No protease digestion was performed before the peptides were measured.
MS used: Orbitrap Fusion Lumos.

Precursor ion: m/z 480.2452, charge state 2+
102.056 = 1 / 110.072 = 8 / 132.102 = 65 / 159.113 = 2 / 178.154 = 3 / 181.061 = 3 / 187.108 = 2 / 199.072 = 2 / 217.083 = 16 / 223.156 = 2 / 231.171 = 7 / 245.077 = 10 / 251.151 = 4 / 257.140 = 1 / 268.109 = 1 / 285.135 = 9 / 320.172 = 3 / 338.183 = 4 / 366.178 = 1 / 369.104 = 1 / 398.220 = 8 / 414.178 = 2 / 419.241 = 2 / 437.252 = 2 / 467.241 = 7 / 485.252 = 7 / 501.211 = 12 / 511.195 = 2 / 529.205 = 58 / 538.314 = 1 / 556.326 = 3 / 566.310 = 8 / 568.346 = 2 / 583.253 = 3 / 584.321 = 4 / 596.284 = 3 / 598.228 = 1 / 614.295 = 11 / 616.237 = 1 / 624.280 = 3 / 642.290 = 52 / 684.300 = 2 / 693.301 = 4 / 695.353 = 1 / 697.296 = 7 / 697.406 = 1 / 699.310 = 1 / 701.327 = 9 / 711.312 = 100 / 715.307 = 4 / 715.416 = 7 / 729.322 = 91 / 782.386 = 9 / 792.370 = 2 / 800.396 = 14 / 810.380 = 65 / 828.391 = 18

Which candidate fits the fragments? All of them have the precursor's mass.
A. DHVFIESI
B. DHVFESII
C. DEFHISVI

C, DEFHISVI.

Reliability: 99%
Marked peaks: {"102.056": "E immonium", "110.072": "H immonium", "132.102": "y1", "159.113": "SV-CO internal", "187.108": "SV internal", "217.083": "a2", "223.156": "HI-CO internal", "231.171": "y2", "245.077": "b2", "251.151": "HI internal", "257.140": "FH-CO internal", "285.135": "FH internal", "320.172": "HIS-H2O internal", "338.183": "HIS internal", "398.220": "FHI internal", "414.178": "EFH internal", "437.252": "HISV internal", "485.252": "FHIS internal", "501.211": "a4", "511.195": "b4-H2O", "529.205": "b4", "568.346": "y5", "614.295": "a5", "624.280": "b5-H2O", "642.290": "b5", "697.406": "y6-H2O", "701.327": "a6", "711.312": "b6-H2O", "715.416": "y6", "729.322": "b6", "800.396": "a7", "810.380": "b7-H2O", "828.391": "b7"}